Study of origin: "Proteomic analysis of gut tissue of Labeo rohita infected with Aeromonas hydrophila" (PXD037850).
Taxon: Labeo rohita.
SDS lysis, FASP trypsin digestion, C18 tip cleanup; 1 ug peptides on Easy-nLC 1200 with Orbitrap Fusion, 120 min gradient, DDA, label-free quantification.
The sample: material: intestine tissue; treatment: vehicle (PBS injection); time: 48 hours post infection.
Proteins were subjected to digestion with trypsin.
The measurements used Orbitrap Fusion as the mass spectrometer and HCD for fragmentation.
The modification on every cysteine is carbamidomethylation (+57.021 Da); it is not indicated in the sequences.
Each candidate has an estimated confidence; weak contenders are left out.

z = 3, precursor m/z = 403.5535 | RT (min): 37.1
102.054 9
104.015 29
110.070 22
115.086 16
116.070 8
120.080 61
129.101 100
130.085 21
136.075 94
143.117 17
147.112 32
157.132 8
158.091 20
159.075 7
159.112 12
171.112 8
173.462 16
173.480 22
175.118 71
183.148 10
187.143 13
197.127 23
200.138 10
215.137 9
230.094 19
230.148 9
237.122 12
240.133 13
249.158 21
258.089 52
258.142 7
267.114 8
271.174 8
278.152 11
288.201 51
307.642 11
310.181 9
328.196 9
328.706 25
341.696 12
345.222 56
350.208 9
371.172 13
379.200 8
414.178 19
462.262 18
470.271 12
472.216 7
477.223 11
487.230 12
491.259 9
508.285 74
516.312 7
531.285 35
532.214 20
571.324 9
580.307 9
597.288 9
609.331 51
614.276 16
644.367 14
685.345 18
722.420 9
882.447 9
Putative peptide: TKPCITYGLR, probability 0.98
Elemental formula: C53H89N15O15S
Theoretical neutral mass: 1207.6383 Da
Error: +0.3 ppm
Neutral mass: 1207.639 Da
Annotation: 175.118 [y1]; 288.201 [y2]; 345.222 [y3]; 508.285 [y4]; 609.331 [y5]; 722.420 [y6]; 882.447 [y7]; 230.148 [b2]; 487.230 [b4]; 158.091 [y1-NH3]; 271.174 [y2-NH3]; 328.196 [y3-NH3]; 491.259 [y4-NH3]; 371.172 [internal-PCI]; 472.216 [internal-PCIT]; 136.075 [immonium Y]